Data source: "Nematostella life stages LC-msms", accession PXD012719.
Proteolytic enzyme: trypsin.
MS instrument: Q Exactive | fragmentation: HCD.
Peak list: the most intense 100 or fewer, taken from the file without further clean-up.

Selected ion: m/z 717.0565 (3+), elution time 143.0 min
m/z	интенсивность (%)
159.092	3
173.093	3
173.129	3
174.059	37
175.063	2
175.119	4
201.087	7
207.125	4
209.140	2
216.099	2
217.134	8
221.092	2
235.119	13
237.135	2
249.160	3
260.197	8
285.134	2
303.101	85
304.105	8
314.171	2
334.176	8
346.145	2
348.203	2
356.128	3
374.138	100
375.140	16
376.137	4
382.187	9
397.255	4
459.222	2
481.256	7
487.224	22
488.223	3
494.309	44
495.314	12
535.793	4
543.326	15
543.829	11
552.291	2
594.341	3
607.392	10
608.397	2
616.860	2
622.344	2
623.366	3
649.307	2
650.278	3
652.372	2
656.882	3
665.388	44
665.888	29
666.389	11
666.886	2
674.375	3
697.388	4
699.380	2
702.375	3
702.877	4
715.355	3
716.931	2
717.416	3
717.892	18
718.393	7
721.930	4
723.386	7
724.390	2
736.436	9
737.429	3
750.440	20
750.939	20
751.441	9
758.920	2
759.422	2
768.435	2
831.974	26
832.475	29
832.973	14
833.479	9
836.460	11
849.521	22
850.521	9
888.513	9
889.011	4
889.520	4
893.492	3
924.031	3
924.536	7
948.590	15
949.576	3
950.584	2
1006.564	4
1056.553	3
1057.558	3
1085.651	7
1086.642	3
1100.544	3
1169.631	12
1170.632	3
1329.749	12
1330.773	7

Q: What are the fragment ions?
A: 260.197 [y2], 397.255 [y3], 494.309 [y4], 607.392 [y5], 736.436 [y6], 849.521 [y7], 948.590 [y8], 1085.651 [y9], 543.326 [y9²⁺], 616.860 [y10²⁺], 665.388 [y11²⁺], 721.930 [y12²⁺], 750.440 [y13²⁺], 831.974 [y14²⁺], 888.513 [y15²⁺], 924.031 [y16²⁺], 174.059 [b1], 303.101 [b2], 374.138 [b3], 487.224 [b4], 356.128 [b3-H2O], 346.145 [a3], 173.093 [int EA-CO], 201.087 [int EA], 207.125 [int PH-CO], 209.140 [int HV-CO], 221.092 [int YG], 235.119 [int PH], 237.135 [int HV], 285.134 [int FH], 314.171 [int EAL], 334.176 [int LYG], 348.203 [int IPH], 382.187 [int PFH], 481.256 [int PFHV], 594.341 [int PFHVL], 723.386 [int PFHVLE], 175.063 [b1 iso1], 304.105 [b2 iso1], 375.140 [b3 iso1], 488.223 [b4 iso1], 495.314 [y4 iso1], 543.829 [y9²⁺ iso1], 608.397 [y5 iso1], 665.888 [y11²⁺ iso1], 666.389 [y11²⁺ iso2], 666.886 [y11²⁺ iso3], 724.390 [int PFHVLE iso1], 750.939 [y13²⁺ iso1], 751.441 [y13²⁺ iso2], 832.475 [y14²⁺ iso1], 832.973 [y14²⁺ iso2], 833.479 [y14²⁺ iso3], 850.521 [y7 iso1], 889.011 [y15²⁺ iso1], 889.520 [y15²⁺ iso2], 924.536 [y16²⁺ iso1]

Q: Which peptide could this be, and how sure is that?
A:
  [Acetyl]-MEALYGLPFHVLEIPHLK, 0.99

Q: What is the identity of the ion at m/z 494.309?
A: m/z 494.309 represents y4, namely the last 4 residues (PHLK), charge 1+.

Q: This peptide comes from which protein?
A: Oligosaccharyltransferase complex subunit (NEMVEDRAFT_v1g203710, A7RXS0), residues 1 to 18.

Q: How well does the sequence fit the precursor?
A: Theoretical m/z 717.0553; mass error +1.6 ppm.